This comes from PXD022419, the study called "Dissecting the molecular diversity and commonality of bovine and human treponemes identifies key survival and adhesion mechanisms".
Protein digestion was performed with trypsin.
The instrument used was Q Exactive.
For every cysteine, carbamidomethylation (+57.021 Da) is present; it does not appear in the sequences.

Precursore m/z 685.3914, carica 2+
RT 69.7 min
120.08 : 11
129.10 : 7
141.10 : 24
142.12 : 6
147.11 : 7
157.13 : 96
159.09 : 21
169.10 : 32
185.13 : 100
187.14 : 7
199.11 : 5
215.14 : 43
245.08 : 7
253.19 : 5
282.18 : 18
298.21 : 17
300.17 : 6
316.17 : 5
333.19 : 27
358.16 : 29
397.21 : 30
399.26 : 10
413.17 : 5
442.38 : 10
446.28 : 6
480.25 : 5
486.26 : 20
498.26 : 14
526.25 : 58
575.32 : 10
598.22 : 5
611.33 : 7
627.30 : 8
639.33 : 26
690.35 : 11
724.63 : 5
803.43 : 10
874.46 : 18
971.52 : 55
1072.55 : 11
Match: ALITPALDEIWK
Chance of being right: 99%
Modified residues: none
Chemical formula: C65H104N14O18
Monoisotopic mass: 1368.7653 Da
Error: +2.1 ppm
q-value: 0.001
Specificity: one end was not made by the enzyme
Labelled peaks:
120.08 : 11 (unknown)
129.10 : 7 (y1-H2O)
141.10 : 24 (PA-CO internal)
142.12 : 6 (unknown)
147.11 : 7 (y1)
157.13 : 96 (a2)
159.09 : 21 (W immonium)
169.10 : 32 (PA internal)
185.13 : 100 (b2)
187.14 : 7 (IT-CO internal)
199.11 : 5 (TP internal)
215.14 : 43 (IT internal)
245.08 : 7 (DE internal)
253.19 : 5 (unknown)
282.18 : 18 (PAL internal)
298.21 : 17 (b3)
300.17 : 6 (IW internal)
316.17 : 5 (y2-NH3)
333.19 : 27 (y2)
358.16 : 29 (LDE internal)
397.21 : 30 (PALD internal)
399.26 : 10 (b4)
413.17 : 5 (unknown)
442.38 : 10 (unknown)
446.28 : 6 (y3)
480.25 : 5 (unknown)
486.26 : 20 (y8(2+))
498.26 : 14 (unknown)
526.25 : 58 (PALDE internal)
575.32 : 10 (y4)
598.22 : 5 (unknown)
611.33 : 7 (unknown)
627.30 : 8 (unknown)
639.33 : 26 (PALDEI internal)
690.35 : 11 (y5)
724.63 : 5 (unknown)
803.43 : 10 (y6)
874.46 : 18 (y7)
971.52 : 55 (y8)
1072.55 : 11 (unknown)